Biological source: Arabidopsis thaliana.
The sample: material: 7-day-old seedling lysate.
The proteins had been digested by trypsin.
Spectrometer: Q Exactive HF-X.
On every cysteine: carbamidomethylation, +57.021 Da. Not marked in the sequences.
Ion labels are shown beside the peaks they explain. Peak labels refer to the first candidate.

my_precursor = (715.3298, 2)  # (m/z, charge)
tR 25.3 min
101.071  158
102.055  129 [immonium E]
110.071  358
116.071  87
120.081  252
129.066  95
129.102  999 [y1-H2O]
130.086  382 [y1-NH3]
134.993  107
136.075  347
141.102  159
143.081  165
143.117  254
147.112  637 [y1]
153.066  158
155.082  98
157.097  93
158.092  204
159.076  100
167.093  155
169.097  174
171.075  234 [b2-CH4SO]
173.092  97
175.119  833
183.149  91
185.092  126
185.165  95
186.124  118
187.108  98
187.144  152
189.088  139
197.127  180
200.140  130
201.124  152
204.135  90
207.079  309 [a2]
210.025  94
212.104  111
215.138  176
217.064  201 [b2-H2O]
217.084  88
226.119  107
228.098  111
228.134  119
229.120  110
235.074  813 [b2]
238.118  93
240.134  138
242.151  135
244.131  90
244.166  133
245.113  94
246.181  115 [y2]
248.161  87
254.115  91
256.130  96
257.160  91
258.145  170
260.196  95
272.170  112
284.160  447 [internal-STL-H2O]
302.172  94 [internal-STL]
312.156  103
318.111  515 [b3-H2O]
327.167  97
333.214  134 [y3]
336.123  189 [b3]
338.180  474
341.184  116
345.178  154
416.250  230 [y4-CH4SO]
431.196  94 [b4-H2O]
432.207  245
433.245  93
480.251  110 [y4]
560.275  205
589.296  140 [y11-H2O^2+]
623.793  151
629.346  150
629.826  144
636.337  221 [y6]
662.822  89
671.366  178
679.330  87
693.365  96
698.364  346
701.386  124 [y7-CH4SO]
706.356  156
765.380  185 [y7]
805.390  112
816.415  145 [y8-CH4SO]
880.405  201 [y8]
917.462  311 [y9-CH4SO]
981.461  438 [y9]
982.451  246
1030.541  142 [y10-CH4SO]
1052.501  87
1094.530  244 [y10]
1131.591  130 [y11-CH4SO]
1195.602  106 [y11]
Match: M(ox)STLTDEGVM(ox)SVK
Posterior probability: 0.99
Calculated mass: 1428.6476 Da; Mass error: -1.8 ppm; Intensity explained: 42%; Backbone bonds with an ion: 10 of 12